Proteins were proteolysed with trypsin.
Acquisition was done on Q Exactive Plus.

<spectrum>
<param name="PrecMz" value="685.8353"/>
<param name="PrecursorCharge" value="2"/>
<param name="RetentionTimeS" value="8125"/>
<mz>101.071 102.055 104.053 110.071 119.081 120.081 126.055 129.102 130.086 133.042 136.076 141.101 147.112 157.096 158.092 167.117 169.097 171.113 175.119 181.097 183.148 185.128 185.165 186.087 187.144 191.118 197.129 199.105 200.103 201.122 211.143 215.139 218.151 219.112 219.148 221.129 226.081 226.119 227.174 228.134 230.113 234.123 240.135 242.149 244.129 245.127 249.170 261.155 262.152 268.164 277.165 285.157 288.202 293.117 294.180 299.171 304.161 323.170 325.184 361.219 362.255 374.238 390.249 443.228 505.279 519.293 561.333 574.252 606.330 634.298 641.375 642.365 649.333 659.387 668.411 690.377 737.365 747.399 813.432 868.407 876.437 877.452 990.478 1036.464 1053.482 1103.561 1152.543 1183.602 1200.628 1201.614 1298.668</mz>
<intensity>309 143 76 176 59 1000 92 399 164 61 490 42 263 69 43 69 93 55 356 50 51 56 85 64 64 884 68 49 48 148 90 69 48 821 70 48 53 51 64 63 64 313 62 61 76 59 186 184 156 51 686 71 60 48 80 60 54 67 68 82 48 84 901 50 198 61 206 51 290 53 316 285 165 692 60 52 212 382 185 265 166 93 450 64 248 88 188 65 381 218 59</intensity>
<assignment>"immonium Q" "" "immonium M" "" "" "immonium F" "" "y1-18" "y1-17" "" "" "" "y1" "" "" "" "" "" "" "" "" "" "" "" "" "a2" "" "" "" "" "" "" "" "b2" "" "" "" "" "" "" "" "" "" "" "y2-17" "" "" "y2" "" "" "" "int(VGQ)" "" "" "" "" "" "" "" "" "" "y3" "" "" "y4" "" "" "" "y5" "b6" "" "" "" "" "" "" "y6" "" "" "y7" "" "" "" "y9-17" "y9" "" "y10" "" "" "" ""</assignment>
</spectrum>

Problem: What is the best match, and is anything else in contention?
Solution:
- AFVGQMMTMLNK [99%]